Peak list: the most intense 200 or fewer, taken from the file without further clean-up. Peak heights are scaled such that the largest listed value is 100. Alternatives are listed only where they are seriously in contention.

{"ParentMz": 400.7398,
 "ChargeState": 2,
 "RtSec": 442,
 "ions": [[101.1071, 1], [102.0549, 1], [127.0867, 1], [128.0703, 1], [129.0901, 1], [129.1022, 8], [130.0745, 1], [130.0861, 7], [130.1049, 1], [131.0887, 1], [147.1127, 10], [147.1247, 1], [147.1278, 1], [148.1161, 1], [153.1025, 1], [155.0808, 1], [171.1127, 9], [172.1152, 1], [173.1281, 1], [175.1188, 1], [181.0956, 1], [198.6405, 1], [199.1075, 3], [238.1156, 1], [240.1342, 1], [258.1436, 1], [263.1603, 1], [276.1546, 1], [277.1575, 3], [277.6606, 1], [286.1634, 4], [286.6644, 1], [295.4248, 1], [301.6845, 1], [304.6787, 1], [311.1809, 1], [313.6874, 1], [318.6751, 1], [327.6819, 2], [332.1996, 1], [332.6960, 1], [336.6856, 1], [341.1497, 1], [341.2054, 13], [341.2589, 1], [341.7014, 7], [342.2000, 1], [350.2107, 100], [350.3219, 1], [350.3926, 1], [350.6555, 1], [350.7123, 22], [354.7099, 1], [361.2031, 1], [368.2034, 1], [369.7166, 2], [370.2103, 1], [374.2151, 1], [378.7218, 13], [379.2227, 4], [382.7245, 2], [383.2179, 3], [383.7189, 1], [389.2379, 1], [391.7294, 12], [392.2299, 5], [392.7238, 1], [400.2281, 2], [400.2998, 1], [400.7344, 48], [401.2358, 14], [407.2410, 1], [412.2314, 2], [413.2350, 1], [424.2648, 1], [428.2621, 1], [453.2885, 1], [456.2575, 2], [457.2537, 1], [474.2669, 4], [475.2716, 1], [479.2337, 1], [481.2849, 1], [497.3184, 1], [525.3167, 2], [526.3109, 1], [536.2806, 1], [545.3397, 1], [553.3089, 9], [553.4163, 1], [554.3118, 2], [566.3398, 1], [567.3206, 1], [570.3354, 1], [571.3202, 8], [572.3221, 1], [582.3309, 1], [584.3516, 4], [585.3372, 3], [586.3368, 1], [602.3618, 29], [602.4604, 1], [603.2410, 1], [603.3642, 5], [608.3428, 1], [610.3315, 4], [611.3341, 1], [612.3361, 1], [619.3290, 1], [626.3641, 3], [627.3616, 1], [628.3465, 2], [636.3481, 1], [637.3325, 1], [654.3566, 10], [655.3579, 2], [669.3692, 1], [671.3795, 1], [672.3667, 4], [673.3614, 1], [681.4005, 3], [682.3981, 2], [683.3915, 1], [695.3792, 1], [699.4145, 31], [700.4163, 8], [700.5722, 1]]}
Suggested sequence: TPGRLEK
Estimated confidence: 0.90
Molecular formula: C34H61N11O11 | Precursor mass error: +12.3 ppm | Explained intensity: 77% | Bonds covered: 6 of 6 | Protein: Large ribosomal subunit protein bL33 (rpmG, B2ULP6) | Protein positions: 34-40 | Residues whose order the peaks leave open: none
Fragment assignments: y6++ = 350.21, p++ = 400.73, y6+ = 699.41, y5+ = 602.36, p++ isotope = 401.24, y6-H2O++ = 341.21, p-H2O++ = 391.73, y1+ = 147.11, b6+ = 654.36, a2+ = 171.11, internal-PGRLE = 553.31, y1-H2O+ = 129.10, y6+ isotope = 700.42, y6-NH3++ = 341.70, y1-NH3+ = 130.09, y5+ isotope = 603.36, p-H2O++ isotope = 392.23, y5-H2O+ = 584.35, b2+ = 199.11, y5-NH3+ = 585.34, a6+ = 626.36, y6-H2O+ = 681.40, b5+ = 525.32, b6+ isotope = 655.36, y6-H2O+ isotope = 682.40, internal-PGRLE isotope = 554.31, b4+ = 412.23, b6++ = 327.68, internal-GRLE = 456.26, y2-H2O+ = 258.14, y6-NH3++ isotope = 342.20, internal-PG-CO = 127.09, y5++ = 301.68, b6-H2O+ = 636.35, a6+ isotope = 627.36, b5++ = 263.16, y3+ = 389.24, y4+ = 545.34, y2+ = 276.15, internal-PGR = 311.18, a5+ = 497.32, imm. K = 101.11, internal-PG = 155.08, internal-PGRL = 424.26, b6-H2O++ = 318.68, y1-H2O+ isotope = 130.10, b6-NH3+ = 637.33, y5-NH3+ isotope = 586.34, b2-H2O+ = 181.10, y1+ isotope = 148.12, y1-NH3+ isotope = 131.09, b4+ isotope = 413.24, a2+ isotope = 172.12, imm. E = 102.05, b3-H2O+ = 238.12

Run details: The sample under study is from Akkermansia muciniphila ATCC BAA-835. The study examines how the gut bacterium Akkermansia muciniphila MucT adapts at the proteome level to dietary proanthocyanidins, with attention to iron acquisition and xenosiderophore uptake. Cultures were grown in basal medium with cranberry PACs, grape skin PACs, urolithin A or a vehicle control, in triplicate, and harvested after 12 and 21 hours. Sample conditions: strain: MucT (ATCC BAA-835); material: cells; medium: basal medium; treatment: vehicle control; time: 21 h. Protein cleavage by trypsin. Run on Orbitrap Exploris 480, fragmented with HCD.